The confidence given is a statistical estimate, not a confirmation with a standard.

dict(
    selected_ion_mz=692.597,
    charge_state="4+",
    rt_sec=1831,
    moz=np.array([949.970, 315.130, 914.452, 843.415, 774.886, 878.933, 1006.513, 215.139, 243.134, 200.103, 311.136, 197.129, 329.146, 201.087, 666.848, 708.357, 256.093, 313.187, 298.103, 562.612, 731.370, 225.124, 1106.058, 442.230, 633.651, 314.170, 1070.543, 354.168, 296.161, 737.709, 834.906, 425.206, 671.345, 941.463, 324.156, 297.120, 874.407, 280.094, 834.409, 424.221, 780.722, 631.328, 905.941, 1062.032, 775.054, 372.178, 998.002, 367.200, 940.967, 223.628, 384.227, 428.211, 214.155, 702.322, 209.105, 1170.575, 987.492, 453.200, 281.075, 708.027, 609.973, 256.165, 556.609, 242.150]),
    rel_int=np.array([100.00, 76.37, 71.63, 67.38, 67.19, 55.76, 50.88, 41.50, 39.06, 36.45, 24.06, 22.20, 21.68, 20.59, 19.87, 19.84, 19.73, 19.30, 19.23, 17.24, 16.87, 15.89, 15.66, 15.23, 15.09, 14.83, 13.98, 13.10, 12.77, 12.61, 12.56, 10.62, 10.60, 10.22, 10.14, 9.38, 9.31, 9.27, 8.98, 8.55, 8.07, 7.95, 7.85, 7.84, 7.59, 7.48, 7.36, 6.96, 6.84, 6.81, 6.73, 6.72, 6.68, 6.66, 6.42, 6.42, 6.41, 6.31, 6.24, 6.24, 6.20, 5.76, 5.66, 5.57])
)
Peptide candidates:
- NAELEAQLAAAHSEASGLLTASGERDR, very high, 99%
Modifications: none
Elemental formula: C113H187N37O44
Share of listed intensity explained: 90%
Protein match: Putative Outer membrane protein, OmpA/MotB family (NITMOv2_0198, A0A0K2G6R5)
Species: Nitrospira moscoviensis
Order not shown by the fragments: N1-E3, S16-E24, R25-R27
Assignments: 949.97 y19^2 | 315.13 b3 | 914.45 y18^2 | 843.42 y16^2 | 774.89 y15^2 | 878.93 y17^2 | 1006.51 y20^2 | 215.14 internal LT | 243.13 internal EL | 200.10 internal AQ | 311.14 internal EAQ-H2O | 197.13 internal LT-H2O | 329.15 internal EAQ | 201.09 internal AE | 666.85 y13^2 | 313.19 internal AQL | 298.10 b3-NH3 | 562.61 y16^3 | 731.37 y14^2 | 225.12 internal EL-H2O | 1106.06 y22^2 | 442.23 internal LEAQ | 633.65 y19^3 | 314.17 internal AEL | 1070.54 y21^2 | 354.17 internal ELE-H2O | 296.16 internal AEL-H2O | 737.71 y22^3 | 834.91 y16-NH3^2 | 671.35 y20^3 | 941.46 y19-NH3^2 | 297.12 b3-H2O | 874.41 y8-NH3 | 834.41 y16-H2O^2 | 780.72 y23^3 | 631.33 y12^2 | 905.94 y18-NH3^2 | 1062.03 y21-NH3^2 | 372.18 internal ELE | 998.00 y20-NH3^2 | 940.97 y19-H2O^2 | 223.63 y3^2 | 384.23 internal AQLA | 428.21 b4 | 214.16 internal QL-CO | 702.32 y6-NH3 | 209.11 internal AH | 1170.58 y23^2 | 987.49 y9-NH3 | 609.97 y18^3 | 256.17 internal LAA | 242.15 internal QL

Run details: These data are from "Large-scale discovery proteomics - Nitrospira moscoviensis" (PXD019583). The sample analysed here came from Nitrospira moscoviensis. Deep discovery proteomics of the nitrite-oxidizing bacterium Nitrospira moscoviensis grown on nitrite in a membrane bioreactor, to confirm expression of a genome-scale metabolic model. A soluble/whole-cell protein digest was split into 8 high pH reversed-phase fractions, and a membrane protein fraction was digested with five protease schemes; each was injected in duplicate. Sample details: strain: M-1; genome: NZ_CP011801.1; material: cells; medium: NOB mineral salts medium with nitrite; setting: membrane bioreactor, steady state; extract: membrane protein fraction (DDM solubilised). Digested with trypsin. Which instrument? Q Exactive.